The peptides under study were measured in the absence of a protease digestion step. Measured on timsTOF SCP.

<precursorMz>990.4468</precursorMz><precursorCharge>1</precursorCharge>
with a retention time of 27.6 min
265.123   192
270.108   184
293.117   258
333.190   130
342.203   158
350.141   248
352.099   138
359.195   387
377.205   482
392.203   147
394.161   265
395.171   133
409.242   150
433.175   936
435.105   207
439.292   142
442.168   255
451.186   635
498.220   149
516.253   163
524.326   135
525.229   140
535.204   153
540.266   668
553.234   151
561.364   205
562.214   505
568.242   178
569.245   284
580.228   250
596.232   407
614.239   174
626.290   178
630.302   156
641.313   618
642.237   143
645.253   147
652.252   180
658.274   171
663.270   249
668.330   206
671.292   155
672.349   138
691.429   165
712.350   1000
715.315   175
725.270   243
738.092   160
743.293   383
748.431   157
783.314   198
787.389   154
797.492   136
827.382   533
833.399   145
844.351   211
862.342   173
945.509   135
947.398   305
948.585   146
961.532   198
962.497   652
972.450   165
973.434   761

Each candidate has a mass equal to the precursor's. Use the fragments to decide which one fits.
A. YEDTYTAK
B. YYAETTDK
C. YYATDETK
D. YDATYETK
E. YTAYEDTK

Candidate D. Looking at matched b and y ions, we get 3 for A, 2 for B, 5 for C, 10 for D and 4 for E.

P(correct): 0.99
Annotation:
- 712.350: y6+
- 433.175: b4-H2O+
- 973.434: parent-NH3+
- 540.266: y4+
- 451.186: b4+
- 641.313: y5+
- 827.382: y7+
- 377.205: y3+
- 596.232: b5-H2O+
- 359.195: y3-H2O+
- 743.293: b6+
- 394.161: internal-TYE
- 293.117: internal-YE
- 350.141: b3+
- 725.270: b6-H2O+
- 844.351: b7+
- 265.123: internal-TY
- 614.239: b5+
- 972.450: parent-H2O+
- 395.171: internal-TYE M+1